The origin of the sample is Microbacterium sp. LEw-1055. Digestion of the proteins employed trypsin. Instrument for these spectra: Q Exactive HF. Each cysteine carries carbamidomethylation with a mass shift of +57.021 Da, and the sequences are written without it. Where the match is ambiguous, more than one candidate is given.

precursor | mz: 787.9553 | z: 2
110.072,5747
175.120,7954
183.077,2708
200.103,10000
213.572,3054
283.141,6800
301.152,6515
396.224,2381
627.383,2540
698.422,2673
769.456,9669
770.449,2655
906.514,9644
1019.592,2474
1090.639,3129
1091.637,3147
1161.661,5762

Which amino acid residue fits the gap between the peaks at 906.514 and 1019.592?
It works out to 113.078, which fits leucine or isoleucine (L/I) (residue mass 113.084).

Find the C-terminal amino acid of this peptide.
Arginine, written R.

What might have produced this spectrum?
- AQTLAALHAAPEILR (almost certain, 99%)

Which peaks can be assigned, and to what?
y1 +R: 175.120
y5: 627.383
y6 +A: 698.422
y7 +A: 769.456
y8 +H: 906.514
y9 +L: 1019.592
y10 +A: 1090.639
y11 +A: 1161.661
b2 +AQ: 200.103
b3 +T: 301.152
b2-17: 183.077
b3-18: 283.141
b4-18: 396.224
immonium H: 110.072
y10 isotope: 1091.637

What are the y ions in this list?
y1, y5, y6, y7, y8, y9, y10 and y11.

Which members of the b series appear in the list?
b2 and b3.

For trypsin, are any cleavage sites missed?
It has none.